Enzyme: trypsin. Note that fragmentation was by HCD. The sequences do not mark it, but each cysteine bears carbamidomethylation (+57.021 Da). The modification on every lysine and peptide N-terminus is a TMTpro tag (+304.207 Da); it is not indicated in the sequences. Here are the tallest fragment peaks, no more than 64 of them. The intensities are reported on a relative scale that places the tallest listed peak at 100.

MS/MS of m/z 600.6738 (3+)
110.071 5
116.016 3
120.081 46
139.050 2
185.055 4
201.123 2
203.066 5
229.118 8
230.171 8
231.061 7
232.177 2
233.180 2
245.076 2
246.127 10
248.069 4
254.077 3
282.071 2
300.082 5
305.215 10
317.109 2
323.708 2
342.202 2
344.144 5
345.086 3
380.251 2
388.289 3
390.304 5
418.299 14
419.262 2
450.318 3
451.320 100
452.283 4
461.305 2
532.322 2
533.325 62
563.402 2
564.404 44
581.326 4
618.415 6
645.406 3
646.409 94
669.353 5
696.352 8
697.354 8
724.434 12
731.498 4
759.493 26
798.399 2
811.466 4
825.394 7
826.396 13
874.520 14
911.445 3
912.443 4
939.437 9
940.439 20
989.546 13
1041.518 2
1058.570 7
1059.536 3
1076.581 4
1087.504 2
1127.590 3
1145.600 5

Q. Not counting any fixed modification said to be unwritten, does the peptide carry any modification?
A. No modifications to list.

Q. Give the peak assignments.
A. 451.320 y1 | 646.409 b3 | 533.325 b2 | 564.404 y2 | 759.493 b4 | 418.299 b1 | 874.520 b5 | 989.546 b6 | 724.434 y3 | 305.215 intact tag | 229.118 internal DL | 231.061 internal DD | 1058.570 b7-H2O | 618.415 a3 | 203.066 internal DS | 344.144 internal LDD | 390.304 a1 | 248.069 internal SC | 811.466 y4 | 185.055 internal DS-H2O | 1076.581 b7 | 731.498 a4 | 201.123 internal DL-CO | 1041.518 y6 | 342.202 internal DLL

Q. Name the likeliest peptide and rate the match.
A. IDLLDDSCIK [very high, 99%]

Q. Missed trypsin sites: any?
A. None present.

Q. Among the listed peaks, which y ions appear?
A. y1, y2, y3, y4 and y6.

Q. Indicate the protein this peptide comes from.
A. Ras-related protein Rab-23 (RAB23, Q9ULC3), residues 123 to 132.

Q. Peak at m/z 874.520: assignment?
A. The identity of the m/z 874.520 peak is b5: the first 5 residues (IDLLD), charge 1+.